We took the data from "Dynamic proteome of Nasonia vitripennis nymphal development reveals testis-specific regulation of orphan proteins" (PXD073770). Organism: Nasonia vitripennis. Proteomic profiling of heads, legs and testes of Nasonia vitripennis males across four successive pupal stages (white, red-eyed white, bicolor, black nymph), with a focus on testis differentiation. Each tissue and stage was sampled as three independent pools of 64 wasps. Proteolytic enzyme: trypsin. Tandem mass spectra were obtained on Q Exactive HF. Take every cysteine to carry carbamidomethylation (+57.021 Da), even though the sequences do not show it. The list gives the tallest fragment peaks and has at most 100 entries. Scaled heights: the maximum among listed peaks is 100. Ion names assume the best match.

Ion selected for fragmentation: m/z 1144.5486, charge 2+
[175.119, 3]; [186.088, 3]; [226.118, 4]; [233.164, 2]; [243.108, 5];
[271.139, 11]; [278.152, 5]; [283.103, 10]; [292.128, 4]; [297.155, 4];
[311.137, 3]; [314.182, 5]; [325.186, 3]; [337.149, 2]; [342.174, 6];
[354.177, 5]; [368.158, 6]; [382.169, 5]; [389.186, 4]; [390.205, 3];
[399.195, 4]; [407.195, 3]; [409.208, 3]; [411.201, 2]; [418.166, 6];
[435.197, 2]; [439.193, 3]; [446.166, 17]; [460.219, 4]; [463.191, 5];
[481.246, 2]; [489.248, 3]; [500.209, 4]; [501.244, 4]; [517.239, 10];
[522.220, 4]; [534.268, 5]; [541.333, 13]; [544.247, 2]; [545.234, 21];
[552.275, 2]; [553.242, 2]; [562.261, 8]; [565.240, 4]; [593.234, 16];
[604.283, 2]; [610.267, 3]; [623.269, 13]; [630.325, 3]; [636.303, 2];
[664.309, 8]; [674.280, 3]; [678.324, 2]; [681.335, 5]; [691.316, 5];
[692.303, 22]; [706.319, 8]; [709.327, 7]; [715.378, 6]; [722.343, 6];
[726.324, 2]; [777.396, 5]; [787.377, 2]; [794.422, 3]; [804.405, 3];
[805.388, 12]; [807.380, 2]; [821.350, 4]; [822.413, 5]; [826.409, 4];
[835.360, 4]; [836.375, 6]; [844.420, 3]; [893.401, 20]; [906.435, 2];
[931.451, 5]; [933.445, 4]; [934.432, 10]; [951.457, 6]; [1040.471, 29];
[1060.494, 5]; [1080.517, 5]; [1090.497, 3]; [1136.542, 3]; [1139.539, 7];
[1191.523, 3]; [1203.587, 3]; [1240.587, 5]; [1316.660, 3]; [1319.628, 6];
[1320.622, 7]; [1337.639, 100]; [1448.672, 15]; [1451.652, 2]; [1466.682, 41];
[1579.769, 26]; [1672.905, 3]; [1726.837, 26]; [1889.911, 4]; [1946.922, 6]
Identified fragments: 186.09 is int(NA); 243.11 is int(GNA); 271.14 is b_3; 278.15 is y_2; 292.13 is int(AGY); 311.14 is int(YF); 314.18 is a_4; 342.17 is b_4; 368.16 is int(GYF); 382.17 is b_5-NH3; 389.19 is y_3-H2O; 390.21 is int(FIE); 399.20 is b_5; 407.20 is y_3; 481.25 is int(GYFI); 522.22 is y_4; 534.27 is a_6; 544.25 is b_6-H2O; 545.23 is b_6-NH3; 562.26 is b_6; 623.27 is y_5; 681.34 is a_7; 691.32 is b_7-H2O; 692.30 is b_7-NH3; 709.33 is b_7; 722.34 is y_6; 794.42 is a_8; 804.41 is b_8-H2O; 805.39 is b_8-NH3; 822.41 is b_8; 836.38 is y_7; 893.40 is y_8; 933.45 is b_9-H2O; 934.43 is b_9-NH3; 951.46 is b_9; 1040.47 is y_9; 1139.54 is y_10; 1240.59 is y_11; 1319.63 is y_12-H2O; 1320.62 is y_12-NH3; 1337.64 is y_12; 1448.67 is y_13-H2O; 1466.68 is y_13; 1579.77 is y_14; 1726.84 is y_15; 1889.91 is y_16; 1946.92 is y_17
Candidate: VGNAGYFIEPTVFGNVTDEMK (99%)
Modifications: none | Calculated mass: 2287.0831 Da | Precursor mass error: -0.2 ppm | Cleavages seen: 17 of 20 | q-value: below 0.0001 | From protein: Aldehyde dehydrogenase domain-containing protein (A0A7M7QWC3) | Position in protein: 364-384 | Residues whose order the peaks leave open: V1-N3, M20-K21